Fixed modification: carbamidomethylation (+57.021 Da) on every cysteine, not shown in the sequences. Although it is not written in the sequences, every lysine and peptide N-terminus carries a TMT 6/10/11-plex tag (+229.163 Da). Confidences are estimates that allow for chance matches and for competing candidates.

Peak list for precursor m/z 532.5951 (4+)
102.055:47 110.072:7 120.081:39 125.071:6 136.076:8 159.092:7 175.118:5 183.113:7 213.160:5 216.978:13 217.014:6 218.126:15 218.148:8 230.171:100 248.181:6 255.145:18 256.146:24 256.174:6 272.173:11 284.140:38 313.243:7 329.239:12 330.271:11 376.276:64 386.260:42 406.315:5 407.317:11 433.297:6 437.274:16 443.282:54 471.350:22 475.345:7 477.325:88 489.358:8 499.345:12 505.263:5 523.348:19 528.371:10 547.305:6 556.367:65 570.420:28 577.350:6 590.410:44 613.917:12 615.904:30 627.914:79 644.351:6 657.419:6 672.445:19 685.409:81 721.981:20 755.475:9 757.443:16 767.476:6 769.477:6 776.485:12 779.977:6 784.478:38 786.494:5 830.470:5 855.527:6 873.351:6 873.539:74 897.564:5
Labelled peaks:
- y1, 376.276
- y2, 477.325
- y3, 590.410
- y4, 776.485
- y5, 873.539
- y5(2+), 437.274
- y6(2+), 615.904
- y7(2+), 672.445
- y8(2+), 721.981
- y9(2+), 786.494
- b1, 329.239
- b2, 443.282
- b3, 556.367
- b4, 685.409
- b5, 784.478
- b6, 897.564
- b7(2+), 627.914
- b9(2+), 769.477
- y5-H2O, 855.527
- a3, 528.371
- a4, 657.419
- internal VI, 213.160
- internal PW-CO, 256.146
- internal PW, 284.140
- internal IK, 471.350
- internal VIK, 570.420
- imm E, 102.055
- imm W, 159.092
- cleaved tag, 230.171
Candidates:
1. VNLEVIKPWITK [0.99]
Calculated monoisotopic mass: 2126.3436 Da; Mass error: +3.6 ppm; Bonds covered: 11 of 11; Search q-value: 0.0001; Order taken from the database: none

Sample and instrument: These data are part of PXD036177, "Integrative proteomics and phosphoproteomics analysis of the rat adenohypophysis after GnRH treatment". The sample was obtained from Rattus norvegicus. Digestion of the proteins employed trypsin. Acquisition details: instrument Q Exactive HF, fragmentation HCD.